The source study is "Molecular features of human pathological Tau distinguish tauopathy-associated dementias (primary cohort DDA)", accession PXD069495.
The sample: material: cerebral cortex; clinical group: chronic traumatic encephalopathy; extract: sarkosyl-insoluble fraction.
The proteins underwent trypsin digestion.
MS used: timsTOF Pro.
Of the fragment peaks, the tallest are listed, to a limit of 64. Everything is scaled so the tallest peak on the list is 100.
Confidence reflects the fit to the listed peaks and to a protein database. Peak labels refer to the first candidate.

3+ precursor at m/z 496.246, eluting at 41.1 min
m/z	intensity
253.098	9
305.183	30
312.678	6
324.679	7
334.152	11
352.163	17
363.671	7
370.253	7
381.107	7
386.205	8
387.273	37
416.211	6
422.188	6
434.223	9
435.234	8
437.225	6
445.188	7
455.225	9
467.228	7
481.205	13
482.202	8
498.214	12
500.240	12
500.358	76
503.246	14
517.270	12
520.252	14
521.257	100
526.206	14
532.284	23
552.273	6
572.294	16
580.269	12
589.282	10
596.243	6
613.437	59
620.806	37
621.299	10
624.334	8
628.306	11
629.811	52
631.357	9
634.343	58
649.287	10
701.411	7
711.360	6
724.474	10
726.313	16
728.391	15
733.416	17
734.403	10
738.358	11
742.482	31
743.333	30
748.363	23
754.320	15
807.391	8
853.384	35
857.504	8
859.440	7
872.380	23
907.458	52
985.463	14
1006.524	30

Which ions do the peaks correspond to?
y3	305.183
internal N[Deamidated]HV	352.163
y4-H2O	416.211
y4	434.223
b4	481.205
y5-H2O	503.246
y5	521.257
internal N[Deamidated]HVC[Propionamide]	526.206
y10++	572.294
b5	580.269
y11-H2O++	620.806
y11-NH3++	621.299
y11++	629.811
y6	634.343
y7	733.416
b6	754.320
b7	853.384
y8	907.458
y9	1006.524

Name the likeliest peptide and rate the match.
DLN[Deamidated]HVC[Propionamide]VISETGK (98%)

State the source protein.
Hypoxanthine-guanine phosphoribosyltransferase (HPRT1, P00492), residues 201 to 213.

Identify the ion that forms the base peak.
m/z 521.257 is labelled y5, which refers to the last 5 residues (SETGK), charge 1+.